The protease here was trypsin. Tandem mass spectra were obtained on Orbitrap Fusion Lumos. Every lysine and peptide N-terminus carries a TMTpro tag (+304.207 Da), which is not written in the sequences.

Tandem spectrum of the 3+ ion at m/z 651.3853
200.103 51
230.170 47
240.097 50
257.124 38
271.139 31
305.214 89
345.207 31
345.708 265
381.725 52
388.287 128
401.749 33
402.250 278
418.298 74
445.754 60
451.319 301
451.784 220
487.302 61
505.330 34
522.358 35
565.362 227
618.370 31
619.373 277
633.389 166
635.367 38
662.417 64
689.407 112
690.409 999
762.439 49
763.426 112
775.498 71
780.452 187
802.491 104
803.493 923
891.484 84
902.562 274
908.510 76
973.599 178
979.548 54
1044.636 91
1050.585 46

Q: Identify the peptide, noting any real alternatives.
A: LSNALVAAQQSNK
Posterior probability: 99%

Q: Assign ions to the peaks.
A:
451.319,y(1) +K
565.362,y(2) +N
780.452,y(4) +QS
908.510,y(5) +Q
979.548,y(6) +A
1050.585,y(7) +A
418.298,b(1) +L
505.330,b(2) +S
619.373,b(3) +N
690.409,b(4) +A
803.493,b(5) +L
902.562,b(6) +V
973.599,b(7) +A
1044.636,b(8) +A
635.367,y(3)-NH3
762.439,y(4)-H2O
763.426,y(4)-NH3
381.725,y(4)-H2O++
891.484,y(5)-NH3
445.754,y(5)-H2O++
662.417,a(4)
775.498,a(5)
200.103,internal-AQ
257.124,internal-QQ
271.139,internal-AAQ
305.214,intact tag

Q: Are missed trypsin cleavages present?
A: No site was missed.

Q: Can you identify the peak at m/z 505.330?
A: m/z: 505.330 | Ion: b(2) | Description: the first 2 residues (LS), charge 1+